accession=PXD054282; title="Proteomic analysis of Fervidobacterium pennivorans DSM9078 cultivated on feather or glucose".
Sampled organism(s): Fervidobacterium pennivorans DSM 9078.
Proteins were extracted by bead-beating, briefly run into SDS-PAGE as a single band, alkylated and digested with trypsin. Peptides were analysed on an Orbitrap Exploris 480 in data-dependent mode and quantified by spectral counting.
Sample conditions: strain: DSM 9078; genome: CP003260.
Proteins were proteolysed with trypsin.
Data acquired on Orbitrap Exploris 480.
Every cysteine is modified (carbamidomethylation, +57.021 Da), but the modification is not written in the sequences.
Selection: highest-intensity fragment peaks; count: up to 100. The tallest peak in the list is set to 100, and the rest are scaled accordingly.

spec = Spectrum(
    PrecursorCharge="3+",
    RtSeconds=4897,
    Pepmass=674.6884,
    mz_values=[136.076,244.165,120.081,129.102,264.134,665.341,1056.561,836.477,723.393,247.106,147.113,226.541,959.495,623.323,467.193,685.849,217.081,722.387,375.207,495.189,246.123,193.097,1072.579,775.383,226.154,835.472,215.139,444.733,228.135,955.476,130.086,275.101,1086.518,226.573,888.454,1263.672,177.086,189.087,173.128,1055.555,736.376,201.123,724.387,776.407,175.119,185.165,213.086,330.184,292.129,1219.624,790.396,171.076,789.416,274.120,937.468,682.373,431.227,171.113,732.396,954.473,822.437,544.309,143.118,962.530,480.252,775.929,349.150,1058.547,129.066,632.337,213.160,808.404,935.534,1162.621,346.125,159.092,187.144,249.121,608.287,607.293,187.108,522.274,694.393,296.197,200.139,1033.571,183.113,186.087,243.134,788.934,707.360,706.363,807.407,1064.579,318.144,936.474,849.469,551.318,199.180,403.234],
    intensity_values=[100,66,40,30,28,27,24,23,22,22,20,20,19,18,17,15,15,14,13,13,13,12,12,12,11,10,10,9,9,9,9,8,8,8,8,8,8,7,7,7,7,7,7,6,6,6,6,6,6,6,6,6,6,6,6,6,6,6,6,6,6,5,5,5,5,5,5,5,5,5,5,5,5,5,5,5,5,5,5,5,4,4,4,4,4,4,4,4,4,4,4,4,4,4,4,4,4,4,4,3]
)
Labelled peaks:
| m/z | ion |
|---|---|
| 147.113 | y1 |
| 685.849 | y12^2+ |
| 736.376 | y13^2+ |
| 551.318 | b5 |
| 129.102 | y1-H2O |
| 130.086 | y1-NH3 |
| 193.097 | b2-H2O |
| 732.396 | b7-NH3 |
| 183.113 | a2 |
| 296.197 | a3 |
Proposed peptide: (-17.03)-QVINLTPEEEEGVRNALK
Match probability: 0.60
Runners-up: something else - 0.40